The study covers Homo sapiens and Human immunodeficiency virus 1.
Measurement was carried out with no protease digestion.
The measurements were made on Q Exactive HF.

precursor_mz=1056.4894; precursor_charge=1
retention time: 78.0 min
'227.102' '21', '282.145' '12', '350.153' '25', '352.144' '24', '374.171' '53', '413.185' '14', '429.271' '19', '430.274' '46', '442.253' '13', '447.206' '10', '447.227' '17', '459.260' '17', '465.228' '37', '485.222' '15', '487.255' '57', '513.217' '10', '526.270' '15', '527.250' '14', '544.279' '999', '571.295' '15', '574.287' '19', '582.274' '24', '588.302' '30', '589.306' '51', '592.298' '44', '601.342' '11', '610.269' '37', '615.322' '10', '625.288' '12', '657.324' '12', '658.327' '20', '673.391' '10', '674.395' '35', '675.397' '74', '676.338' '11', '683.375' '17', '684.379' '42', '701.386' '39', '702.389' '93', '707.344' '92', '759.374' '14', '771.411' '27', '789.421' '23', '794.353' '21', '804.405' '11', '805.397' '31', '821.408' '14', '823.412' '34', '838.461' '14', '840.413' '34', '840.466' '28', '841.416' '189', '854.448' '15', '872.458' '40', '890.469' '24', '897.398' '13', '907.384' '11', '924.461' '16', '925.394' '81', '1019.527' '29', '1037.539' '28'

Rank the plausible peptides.
  FAMYPPSMI (0.99)

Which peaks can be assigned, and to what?
internal-PPS	282.15
b3	350.15
internal-PPSM	413.19
y4	447.23
a4	485.22
b4	513.22
y5-H2O	526.27
y5	544.28
a5	582.27
b5	610.27
y6	707.34
b7	794.35
a8	897.40
b8-H2O	907.38
b8	925.39

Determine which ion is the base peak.
You are looking at y5 at m/z 544.279, which corresponds to the last 5 residues (PPSMI), charge 1+.

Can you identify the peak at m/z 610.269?
For m/z 610.269, the assignment is b5: the first 5 residues (FAMYP), charge 1+.